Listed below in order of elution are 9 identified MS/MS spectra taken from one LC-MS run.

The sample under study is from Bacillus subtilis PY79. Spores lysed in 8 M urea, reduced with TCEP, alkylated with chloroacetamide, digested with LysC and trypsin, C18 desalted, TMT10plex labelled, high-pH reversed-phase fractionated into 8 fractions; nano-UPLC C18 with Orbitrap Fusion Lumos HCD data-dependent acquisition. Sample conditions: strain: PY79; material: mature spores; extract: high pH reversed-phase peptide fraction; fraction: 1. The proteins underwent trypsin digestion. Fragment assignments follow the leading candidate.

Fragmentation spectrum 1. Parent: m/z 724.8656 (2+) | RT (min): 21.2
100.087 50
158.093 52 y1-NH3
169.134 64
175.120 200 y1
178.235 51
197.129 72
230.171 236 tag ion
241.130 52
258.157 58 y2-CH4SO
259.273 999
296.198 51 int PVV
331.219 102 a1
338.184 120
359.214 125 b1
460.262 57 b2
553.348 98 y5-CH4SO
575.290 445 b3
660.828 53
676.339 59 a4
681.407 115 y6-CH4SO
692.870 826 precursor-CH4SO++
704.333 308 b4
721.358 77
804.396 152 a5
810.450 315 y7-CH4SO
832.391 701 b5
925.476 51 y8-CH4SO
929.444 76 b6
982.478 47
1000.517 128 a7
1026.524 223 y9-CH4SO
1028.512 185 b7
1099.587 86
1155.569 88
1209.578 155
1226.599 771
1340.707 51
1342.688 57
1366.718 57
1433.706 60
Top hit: [TMT6plex]-ETDEQPVVM[Oxidation]R [0.99]
Cleavages seen: 8 of 9 | Species: Bacillus subtilis | Stretches of unproven order: V8-M9

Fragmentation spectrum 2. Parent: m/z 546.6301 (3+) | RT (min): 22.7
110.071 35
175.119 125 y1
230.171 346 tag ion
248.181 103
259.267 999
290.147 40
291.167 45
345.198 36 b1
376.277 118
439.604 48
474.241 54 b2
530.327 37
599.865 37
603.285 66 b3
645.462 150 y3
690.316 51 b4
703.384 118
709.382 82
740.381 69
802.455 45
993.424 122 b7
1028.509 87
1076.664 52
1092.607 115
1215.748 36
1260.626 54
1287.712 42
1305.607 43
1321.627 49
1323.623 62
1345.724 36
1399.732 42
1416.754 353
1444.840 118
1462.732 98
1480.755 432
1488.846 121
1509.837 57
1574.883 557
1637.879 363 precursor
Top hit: [TMT6plex]-DEESTSDLK[TMT6plex]R [0.90]
Cleavages seen: 6 of 9 | Species: Bacillus subtilis | Stretches of unproven order: T5-D7, L8-K9

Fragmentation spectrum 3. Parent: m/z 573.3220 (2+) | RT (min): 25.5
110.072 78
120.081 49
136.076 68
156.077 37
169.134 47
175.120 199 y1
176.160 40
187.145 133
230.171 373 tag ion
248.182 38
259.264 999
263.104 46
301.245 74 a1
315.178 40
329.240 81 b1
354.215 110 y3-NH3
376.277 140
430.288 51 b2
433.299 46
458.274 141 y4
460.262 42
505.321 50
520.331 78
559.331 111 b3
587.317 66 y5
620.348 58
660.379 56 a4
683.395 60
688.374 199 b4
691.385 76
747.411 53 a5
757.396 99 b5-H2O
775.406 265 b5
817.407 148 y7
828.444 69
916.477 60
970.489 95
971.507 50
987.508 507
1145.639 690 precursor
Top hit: [TMT6plex]-VTEESPVR [0.99]
Cleavages seen: 6 of 7 | Species: Bacillus subtilis | Stretches of unproven order: P6-V7

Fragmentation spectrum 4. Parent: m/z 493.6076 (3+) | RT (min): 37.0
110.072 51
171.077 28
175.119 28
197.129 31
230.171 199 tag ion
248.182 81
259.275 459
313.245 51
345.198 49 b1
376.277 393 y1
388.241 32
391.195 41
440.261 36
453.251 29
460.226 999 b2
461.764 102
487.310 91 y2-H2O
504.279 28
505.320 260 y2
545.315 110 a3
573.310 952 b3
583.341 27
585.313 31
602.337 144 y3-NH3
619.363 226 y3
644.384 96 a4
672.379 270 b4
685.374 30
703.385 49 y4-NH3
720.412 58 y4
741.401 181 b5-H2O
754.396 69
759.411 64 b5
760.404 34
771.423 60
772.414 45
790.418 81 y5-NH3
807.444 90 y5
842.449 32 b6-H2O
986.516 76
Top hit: [TMT6plex]-DDLVSTNEK[TMT6plex] [0.99]
Cleavages seen: 8 of 8 | Species: Bacillus subtilis | Stretches of unproven order: none

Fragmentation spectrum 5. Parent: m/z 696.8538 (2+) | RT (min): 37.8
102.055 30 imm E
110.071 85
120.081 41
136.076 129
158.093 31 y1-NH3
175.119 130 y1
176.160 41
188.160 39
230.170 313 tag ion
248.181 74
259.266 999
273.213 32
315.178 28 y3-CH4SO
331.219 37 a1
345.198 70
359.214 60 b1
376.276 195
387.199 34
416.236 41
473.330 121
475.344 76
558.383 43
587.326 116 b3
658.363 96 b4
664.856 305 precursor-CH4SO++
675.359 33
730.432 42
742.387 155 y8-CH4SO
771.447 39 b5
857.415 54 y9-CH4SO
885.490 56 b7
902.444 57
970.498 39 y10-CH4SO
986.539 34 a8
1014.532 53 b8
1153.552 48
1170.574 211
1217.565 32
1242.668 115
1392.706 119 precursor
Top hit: [TMT6plex]-EIDALGGEM[Oxidation]GR [0.90]
Cleavages seen: 7 of 10 | Species: Bacillus subtilis | Stretches of unproven order: I2-D3, M9-G10

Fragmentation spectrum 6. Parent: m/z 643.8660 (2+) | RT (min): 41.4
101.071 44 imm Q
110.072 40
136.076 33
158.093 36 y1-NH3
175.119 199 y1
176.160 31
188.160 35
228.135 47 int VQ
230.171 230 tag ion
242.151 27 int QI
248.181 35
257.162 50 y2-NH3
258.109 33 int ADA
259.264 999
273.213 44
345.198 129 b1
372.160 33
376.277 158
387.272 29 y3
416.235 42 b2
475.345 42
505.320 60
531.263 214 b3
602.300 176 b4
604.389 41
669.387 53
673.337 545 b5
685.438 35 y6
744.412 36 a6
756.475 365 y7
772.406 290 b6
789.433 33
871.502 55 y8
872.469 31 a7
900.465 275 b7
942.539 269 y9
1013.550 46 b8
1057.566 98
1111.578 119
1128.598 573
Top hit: [TMT6plex]-DADAAVQIVR [0.99]
Cleavages seen: 9 of 9 | Species: Bacillus subtilis | Stretches of unproven order: none

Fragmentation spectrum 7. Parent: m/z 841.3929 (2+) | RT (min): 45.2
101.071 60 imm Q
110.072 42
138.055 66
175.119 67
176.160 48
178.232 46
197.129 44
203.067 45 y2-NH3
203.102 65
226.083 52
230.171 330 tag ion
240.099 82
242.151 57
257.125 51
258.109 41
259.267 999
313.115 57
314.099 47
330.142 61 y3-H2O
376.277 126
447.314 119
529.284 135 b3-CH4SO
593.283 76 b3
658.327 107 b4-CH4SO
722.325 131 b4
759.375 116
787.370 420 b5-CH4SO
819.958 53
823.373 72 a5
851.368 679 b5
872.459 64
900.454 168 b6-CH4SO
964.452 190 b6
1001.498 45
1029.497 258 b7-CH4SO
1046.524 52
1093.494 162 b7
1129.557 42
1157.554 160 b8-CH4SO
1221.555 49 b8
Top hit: [TMT6plex]-M[Oxidation]TDEEIEQLQNS [0.99]
Cleavages seen: 6 of 11 | Species: Bacillus subtilis | Stretches of unproven order: M1-D3, L9-S12

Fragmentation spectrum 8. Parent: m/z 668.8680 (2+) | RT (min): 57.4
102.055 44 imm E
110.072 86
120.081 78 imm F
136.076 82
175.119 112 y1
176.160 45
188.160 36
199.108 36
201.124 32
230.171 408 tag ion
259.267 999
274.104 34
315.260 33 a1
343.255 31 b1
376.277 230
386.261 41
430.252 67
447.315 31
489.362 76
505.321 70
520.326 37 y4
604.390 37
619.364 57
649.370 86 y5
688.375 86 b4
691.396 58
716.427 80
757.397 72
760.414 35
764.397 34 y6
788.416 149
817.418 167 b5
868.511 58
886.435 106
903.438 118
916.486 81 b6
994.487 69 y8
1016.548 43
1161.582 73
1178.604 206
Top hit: [TMT6plex]-ITEDEVVFR [0.99]
Cleavages seen: 6 of 8 | Stretches of unproven order: T2-E3, V7-F8

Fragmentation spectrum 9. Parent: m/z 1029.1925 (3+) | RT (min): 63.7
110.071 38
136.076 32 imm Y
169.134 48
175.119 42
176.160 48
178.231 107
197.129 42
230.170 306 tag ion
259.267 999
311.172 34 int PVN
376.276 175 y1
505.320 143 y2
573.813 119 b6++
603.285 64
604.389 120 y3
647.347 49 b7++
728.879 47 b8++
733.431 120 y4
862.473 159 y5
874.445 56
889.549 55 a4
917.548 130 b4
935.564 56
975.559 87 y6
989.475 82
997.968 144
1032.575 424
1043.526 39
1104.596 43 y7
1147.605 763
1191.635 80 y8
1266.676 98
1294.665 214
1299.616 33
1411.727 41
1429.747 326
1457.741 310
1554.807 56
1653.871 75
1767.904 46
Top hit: [TMT6plex]-SNK[TMT6plex]ENDFYPVNQSEIEEVEK[TMT6plex] [0.90]
Cleavages seen: 12 of 19 | Species: Bacillus subtilis | Stretches of unproven order: S1-E4, N5-D6, P9-Q12